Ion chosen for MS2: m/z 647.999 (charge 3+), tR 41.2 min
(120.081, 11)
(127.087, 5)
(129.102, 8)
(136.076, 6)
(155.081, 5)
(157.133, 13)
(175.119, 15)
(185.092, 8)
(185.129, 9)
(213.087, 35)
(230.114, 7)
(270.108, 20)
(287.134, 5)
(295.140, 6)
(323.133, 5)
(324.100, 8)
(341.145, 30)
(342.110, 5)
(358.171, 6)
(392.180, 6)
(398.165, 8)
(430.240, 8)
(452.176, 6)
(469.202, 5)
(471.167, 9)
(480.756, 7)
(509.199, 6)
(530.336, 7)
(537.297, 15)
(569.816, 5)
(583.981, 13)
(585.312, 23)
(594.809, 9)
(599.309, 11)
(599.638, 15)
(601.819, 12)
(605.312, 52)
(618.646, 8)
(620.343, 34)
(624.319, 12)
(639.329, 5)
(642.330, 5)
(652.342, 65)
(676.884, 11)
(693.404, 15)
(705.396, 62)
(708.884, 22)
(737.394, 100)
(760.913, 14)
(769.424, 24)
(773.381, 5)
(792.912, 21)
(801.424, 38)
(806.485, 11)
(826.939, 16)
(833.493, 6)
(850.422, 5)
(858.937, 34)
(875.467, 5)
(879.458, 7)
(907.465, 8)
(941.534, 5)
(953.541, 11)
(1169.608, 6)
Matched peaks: 175.12 (y(1)), 430.24 (y(4)), 480.76 (y(8)^2+), 537.30 (y(9)^2+), 601.82 (y(10)^2+), 652.34 (y(11)^2+), 708.88 (y(12)^2+), 737.39 (y(13)^2+), 801.42 (y(14)^2+), 858.94 (y(15)^2+), 907.47 (y(16)^2+), 605.31 (y(16)^3+), 624.32 (y(17)^3+), 341.15 (b(4)), 469.20 (b(5)), 569.82 (y(10)-CH4SO^2+), 620.34 (y(11)-CH4SO^2+), 676.88 (y(12)-CH4SO^2+), 705.40 (y(13)-CH4SO^2+), 769.42 (y(14)-CH4SO^2+), 792.91 (y(14)-NH3^2+), 826.94 (y(15)-CH4SO^2+), 850.42 (y(15)-NH3^2+), 875.47 (y(16)-CH4SO^2+), 323.13 (b(4)-H2O), 452.18 (b(5)-NH3), 509.20 (b(6)-NH3), 127.09 (internal GP-CO), 155.08 (internal GP), 185.09 (internal PS), 213.09 (internal PD), 270.11 (internal GPD), 398.17 (internal GPDQ)
Proposed sequence: AGPDQGITEILM(+15.99)NRPSAR
Estimated probability: 0.99
Modified residues: oxidation on M12; Theoretical neutral mass: 1940.9738 Da; Matched intensity: 72%; Bond coverage: 12 of 17; Protein match: Enoyl-CoA hydratase domain-containing protein 2, mitochondrial (ECHDC2, Q86YB7); Species: Homo sapiens

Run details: The biological source of the sample is Homo sapiens. Fragmentation type: HCD.